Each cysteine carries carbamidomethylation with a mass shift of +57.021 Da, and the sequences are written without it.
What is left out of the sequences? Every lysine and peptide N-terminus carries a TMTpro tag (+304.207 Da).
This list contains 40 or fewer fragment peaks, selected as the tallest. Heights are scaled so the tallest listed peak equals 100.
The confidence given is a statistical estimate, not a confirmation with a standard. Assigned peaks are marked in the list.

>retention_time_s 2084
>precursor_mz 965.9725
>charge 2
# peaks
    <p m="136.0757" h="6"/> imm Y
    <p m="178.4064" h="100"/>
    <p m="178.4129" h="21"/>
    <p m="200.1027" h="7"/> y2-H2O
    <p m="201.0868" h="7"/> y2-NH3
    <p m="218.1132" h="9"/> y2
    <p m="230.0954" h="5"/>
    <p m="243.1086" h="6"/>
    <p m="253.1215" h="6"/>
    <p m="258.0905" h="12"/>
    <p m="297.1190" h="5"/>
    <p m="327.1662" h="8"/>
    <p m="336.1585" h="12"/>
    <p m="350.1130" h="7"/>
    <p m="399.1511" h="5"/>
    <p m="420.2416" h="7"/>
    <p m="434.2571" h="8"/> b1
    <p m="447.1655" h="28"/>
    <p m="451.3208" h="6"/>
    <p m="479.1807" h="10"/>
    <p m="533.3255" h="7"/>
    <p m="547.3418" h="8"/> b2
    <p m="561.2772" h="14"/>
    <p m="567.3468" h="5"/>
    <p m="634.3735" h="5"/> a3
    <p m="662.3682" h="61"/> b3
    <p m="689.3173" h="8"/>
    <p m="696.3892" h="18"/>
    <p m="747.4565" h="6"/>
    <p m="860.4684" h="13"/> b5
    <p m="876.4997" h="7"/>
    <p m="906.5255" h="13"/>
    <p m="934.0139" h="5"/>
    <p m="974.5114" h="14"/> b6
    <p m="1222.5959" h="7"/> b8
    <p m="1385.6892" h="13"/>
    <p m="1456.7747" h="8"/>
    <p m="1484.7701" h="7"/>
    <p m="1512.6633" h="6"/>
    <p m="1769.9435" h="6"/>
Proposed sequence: ELDPTNM(ox)TYITNQA
Conf.: 99%
Could also be: none in contention
Precursor mass error: -0.5 ppm
Matched intensity: 29%
Bonds covered: 7 of 13
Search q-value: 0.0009
Protein: Stress-induced-phosphoprotein 1 (STIP1, P31948)
Residues: 253-266
Taxon: Homo sapiens

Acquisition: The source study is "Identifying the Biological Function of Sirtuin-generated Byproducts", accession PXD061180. Sample organism: Homo sapiens. Experimental condition: strain: HCT116; material: cell lysate; extract: soluble fraction after 48-58 °C heat gradient; multiplexed treatments: water control, O-acetyl-ADP-ribose, ADP-ribose, nicotinamide, NAD, AMP (1 mM each). The protease used was trypsin. Fragmentation was carried out by HCD, with Orbitrap Fusion Lumos as the instrument.